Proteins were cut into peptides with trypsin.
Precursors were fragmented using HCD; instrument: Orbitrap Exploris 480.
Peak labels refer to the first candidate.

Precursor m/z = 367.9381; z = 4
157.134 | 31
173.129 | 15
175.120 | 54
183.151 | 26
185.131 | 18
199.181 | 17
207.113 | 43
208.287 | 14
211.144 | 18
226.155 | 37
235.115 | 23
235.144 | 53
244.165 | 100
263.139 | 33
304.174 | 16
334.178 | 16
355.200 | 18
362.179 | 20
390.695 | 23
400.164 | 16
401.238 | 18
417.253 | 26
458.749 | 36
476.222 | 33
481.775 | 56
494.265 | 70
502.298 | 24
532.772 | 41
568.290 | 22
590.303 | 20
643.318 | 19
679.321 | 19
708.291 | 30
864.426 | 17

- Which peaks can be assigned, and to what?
  226.155 (y2-H2O); 235.144 (a2); 244.165 (y2); 263.139 (b2); 334.178 (b3); 390.695 (y6²⁺); 400.164 (int. HDF); 476.222 (y8²⁺); 532.772 (y9²⁺); 568.290 (y10²⁺); 643.318 (y5)

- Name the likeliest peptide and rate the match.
  VYAALGNHDFHPK, 0.99

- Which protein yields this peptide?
  Acid sphingomyelinase-like phosphodiesterase 3b (Smpdl3b, P58242), residues 128 to 140.